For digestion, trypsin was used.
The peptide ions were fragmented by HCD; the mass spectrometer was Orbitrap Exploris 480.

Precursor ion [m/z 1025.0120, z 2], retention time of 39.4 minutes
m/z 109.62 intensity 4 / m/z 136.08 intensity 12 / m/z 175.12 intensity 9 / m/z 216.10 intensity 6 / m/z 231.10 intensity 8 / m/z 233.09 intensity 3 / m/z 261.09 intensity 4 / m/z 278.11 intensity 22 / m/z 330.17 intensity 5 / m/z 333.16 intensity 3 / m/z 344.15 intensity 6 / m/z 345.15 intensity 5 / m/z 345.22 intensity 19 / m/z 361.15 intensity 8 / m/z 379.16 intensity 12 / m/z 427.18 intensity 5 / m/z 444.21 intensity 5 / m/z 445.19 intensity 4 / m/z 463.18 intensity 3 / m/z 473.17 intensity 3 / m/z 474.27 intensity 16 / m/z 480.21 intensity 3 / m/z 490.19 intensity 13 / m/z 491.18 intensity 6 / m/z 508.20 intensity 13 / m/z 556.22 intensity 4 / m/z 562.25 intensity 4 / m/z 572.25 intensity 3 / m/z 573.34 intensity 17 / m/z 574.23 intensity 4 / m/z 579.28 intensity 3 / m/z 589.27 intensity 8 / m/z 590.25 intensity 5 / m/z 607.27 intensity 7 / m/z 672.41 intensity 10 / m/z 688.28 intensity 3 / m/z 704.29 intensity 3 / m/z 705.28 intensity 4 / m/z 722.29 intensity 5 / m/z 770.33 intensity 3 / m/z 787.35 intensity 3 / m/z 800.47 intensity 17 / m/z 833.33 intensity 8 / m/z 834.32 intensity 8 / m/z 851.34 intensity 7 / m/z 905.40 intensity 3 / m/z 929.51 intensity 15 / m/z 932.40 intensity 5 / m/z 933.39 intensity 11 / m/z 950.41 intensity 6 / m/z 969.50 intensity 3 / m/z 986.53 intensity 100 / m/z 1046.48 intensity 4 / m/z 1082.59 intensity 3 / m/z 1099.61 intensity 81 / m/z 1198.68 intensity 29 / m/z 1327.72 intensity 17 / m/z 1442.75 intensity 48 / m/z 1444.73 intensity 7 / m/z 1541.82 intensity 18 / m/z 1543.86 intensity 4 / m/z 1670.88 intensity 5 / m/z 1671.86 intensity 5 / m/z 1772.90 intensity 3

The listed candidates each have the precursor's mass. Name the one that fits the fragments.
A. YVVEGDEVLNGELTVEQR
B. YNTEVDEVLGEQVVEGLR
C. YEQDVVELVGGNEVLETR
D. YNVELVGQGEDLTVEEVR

The answer is B. Series b and y, matched ions: 1 for A, 20 for B, 1 for C and 2 for D.

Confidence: almost certain
Ion assignments:
mz,ion
136.08,imm Y
175.12,y1
216.10,int NT
231.10,int TE
261.09,b2-NH3
278.11,b2
330.17,int TEV
344.15,int EVD
345.22,y3
361.15,b3-H2O
379.16,b3
444.21,int NTEV
445.19,int TEVD
474.27,y4
480.21,a4
490.19,b4-H2O
491.18,b4-NH3
508.20,b4
573.34,y5
579.28,a5
589.27,b5-H2O
590.25,b5-NH3
607.27,b5
672.41,y6
704.29,b6-H2O
705.28,b6-NH3
722.29,b6
800.47,y7
833.33,b7-H2O
834.32,b7-NH3
851.34,b7
929.51,y8
932.40,b8-H2O
933.39,b8-NH3
950.41,b8
969.50,y9-NH3
986.53,y9
1046.48,b9-NH3
1082.59,y10-NH3
1099.61,y10
1198.68,y11
1327.72,y12
1442.75,y13
1541.82,y14